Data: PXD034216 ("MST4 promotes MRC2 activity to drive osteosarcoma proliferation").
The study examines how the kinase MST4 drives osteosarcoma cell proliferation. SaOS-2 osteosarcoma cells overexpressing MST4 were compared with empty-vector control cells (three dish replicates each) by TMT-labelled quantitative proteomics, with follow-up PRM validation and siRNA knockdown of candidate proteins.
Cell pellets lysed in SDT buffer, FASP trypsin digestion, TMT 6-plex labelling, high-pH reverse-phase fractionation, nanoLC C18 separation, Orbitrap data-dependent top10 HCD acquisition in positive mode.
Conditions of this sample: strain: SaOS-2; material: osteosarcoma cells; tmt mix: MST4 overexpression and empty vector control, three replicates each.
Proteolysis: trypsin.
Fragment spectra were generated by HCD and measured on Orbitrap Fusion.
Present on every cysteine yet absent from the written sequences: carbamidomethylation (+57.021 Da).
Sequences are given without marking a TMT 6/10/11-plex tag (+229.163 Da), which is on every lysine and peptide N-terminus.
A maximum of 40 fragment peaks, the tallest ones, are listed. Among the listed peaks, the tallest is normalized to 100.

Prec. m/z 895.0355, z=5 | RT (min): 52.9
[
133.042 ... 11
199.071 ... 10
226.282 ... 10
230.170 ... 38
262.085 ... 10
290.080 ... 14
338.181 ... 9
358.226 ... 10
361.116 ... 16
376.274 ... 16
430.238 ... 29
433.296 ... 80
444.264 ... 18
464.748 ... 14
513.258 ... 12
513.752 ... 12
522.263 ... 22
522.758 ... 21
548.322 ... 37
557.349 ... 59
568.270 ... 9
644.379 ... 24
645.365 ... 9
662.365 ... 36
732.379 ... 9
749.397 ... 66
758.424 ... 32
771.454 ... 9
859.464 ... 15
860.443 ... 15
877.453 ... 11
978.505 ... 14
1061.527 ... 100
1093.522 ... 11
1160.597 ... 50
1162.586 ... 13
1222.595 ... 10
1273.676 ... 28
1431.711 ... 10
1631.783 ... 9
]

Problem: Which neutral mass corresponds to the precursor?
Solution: (m/z − 1.00728) × 5 = 4470.141 Da.

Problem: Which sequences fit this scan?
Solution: {"DVISNTSDVIGTCEAADVAQKVDEDSAEDTQSNDGK": "almost certain"}

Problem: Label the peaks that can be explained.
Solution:
* 376.274 = y1+
* 433.296 = y2+
* 548.322 = y3+
* 662.365 = y4+
* 749.397 = y5+
* 877.453 = y6+
* 978.505 = y7+
* 1093.522 = y8+
* 444.264 = b2+
* 557.349 = b3+
* 644.379 = b4+
* 758.424 = b5+
* 859.464 = b6+
* 1061.527 = b8+
* 1160.597 = b9+
* 1273.676 = b10+
* 262.085 = internal TC
* 290.080 = internal CE
* 361.116 = internal CEA
* 133.042 = Imm-C(cam)
* 230.170 = tag ion

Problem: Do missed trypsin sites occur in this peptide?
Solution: Missed cleavage count: 1; located after K21.

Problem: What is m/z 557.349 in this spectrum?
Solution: Peak at m/z 557.349, assigned b3+: the first 3 residues (DVI), charge 1+.

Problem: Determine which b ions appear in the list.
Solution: b2, b3, b4, b5, b6, b8, b9 and b10.

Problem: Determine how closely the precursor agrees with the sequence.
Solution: Using the theoretical m/z of 895.0360, one obtains an error of -0.6 ppm.